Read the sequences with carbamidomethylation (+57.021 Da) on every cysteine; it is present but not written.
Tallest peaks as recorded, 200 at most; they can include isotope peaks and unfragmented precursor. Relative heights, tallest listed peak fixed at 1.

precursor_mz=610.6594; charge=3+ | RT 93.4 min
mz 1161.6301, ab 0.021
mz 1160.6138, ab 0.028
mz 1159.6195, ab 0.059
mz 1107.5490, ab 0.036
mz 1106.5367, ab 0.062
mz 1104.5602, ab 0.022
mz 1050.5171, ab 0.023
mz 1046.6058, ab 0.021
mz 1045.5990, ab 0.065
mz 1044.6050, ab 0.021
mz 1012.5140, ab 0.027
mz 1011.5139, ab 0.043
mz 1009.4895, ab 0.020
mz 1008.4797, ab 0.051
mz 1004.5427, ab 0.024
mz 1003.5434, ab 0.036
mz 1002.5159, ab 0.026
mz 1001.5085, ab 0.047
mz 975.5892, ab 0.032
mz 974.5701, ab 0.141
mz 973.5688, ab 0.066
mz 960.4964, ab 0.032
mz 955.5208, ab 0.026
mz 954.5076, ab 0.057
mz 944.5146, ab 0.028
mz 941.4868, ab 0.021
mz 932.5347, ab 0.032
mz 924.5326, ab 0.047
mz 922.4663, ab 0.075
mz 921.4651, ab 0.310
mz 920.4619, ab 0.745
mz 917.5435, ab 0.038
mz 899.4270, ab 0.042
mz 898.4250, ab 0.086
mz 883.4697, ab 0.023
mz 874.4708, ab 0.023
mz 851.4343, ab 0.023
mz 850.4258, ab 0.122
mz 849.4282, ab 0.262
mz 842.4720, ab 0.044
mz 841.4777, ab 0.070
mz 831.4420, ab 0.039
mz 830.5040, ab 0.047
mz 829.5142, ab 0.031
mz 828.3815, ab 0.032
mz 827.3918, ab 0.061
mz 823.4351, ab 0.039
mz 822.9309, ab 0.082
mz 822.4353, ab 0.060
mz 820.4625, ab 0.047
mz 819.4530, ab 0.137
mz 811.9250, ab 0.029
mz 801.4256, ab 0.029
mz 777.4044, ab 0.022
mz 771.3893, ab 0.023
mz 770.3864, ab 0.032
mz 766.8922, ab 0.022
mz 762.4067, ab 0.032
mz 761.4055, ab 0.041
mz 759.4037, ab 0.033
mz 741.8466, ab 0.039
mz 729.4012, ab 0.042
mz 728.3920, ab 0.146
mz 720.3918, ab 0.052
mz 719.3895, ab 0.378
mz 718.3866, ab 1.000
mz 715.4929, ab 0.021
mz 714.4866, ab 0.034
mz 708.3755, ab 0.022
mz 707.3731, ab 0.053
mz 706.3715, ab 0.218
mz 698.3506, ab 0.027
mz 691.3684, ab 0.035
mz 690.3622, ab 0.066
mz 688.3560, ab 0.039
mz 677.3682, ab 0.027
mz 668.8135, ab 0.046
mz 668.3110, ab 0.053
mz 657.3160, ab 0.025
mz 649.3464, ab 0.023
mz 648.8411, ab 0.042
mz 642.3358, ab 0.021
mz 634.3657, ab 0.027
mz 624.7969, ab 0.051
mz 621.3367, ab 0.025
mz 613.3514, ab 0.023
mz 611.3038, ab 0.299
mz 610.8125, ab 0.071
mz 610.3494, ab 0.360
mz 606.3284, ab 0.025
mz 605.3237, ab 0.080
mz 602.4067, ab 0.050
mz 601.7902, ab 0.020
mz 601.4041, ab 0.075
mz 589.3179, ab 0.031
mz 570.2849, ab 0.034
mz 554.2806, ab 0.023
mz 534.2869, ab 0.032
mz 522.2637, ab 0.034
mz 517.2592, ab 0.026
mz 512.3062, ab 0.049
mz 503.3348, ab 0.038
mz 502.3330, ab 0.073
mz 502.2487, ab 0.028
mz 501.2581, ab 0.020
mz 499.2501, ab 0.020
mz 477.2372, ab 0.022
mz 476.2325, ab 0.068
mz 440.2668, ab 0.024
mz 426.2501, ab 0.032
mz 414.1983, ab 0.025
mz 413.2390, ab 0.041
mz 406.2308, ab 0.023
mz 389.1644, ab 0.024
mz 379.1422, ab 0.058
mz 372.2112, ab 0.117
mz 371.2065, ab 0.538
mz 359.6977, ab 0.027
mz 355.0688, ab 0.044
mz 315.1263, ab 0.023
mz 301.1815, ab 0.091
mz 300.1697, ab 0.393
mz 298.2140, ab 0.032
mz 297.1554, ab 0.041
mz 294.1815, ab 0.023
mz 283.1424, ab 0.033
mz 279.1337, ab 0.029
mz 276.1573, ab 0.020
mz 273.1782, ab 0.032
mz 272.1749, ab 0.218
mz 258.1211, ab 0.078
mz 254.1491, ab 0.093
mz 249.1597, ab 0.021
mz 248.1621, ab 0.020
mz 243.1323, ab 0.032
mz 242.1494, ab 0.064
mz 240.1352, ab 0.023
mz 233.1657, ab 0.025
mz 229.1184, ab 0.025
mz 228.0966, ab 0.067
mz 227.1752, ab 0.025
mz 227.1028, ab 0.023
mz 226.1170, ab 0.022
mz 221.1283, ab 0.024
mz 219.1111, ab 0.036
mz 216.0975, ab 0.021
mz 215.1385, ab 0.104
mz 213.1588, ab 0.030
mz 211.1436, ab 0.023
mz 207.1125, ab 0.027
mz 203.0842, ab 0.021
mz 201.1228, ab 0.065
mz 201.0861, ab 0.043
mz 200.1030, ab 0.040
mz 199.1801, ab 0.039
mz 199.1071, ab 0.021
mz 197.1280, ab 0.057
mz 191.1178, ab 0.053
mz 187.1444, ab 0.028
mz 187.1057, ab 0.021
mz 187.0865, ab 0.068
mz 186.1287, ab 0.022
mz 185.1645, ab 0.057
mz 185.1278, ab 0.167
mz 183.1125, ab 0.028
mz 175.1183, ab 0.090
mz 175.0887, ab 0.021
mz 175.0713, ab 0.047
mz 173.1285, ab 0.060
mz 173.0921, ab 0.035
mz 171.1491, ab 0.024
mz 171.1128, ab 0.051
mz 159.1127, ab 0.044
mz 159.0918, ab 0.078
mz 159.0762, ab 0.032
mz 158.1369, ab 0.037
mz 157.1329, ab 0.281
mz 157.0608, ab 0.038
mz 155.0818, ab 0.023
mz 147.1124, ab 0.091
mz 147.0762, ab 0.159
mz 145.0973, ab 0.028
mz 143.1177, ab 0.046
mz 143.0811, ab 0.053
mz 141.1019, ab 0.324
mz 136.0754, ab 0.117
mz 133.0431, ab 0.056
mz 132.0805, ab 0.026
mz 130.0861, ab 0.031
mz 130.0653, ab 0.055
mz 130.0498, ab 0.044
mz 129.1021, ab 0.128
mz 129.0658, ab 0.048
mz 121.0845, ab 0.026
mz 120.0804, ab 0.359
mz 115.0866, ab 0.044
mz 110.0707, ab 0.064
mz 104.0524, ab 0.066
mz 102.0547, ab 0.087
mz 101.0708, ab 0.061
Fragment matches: 101.0708 = immonium Q, 102.0547 = immonium E, 115.0866 = a2, 129.1021 = y1-H2O, 130.0861 = y1-NH3, 143.0811 = b2, 147.1124 = y1, 159.0918 = y3-H2O++, 248.1621 = y2, 406.2308 = y4, 499.2501 = b5, 517.2592 = y5-NH3, 534.2869 = y5, 570.2849 = b6, 605.3237 = y6, 606.3284 = y6 M+1, 688.3560 = y7-H2O, 698.3506 = b7, 706.3715 = y7, 707.3731 = y7 M+1, 708.3755 = y7 M+2, 819.4530 = y8, 820.4625 = y8 M+1, 827.3918 = b8, 898.4250 = b9, 899.4270 = b9 M+1, 932.5347 = y9, 1011.5139 = b10, 1012.5140 = b10 M+1
Ranking: {"AALDQAQEALLTAQASTK": "probable"}
Cleavages seen: 13 of 17
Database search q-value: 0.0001
Neutral mass: 1828.956 Da
Stretches of unproven order: L3-Q5, A15-S16
Another precursor seems to contribute: ALLAYHGVELATIAEEK/3 at m/z 610.00, with 185.1278 = b2, 276.1573 = y2, 298.2140 = b3, 476.2325 = y4, 589.3179 = y5, 690.3622 = y6, 761.4055 = y7, 954.5076 = b9, 1159.6195 = y11

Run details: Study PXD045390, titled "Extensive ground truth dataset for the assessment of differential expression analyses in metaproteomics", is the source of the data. The enzyme used for digestion was trypsin. Mass spectrometer: Orbitrap Exploris 480. Fragmentation method: HCD.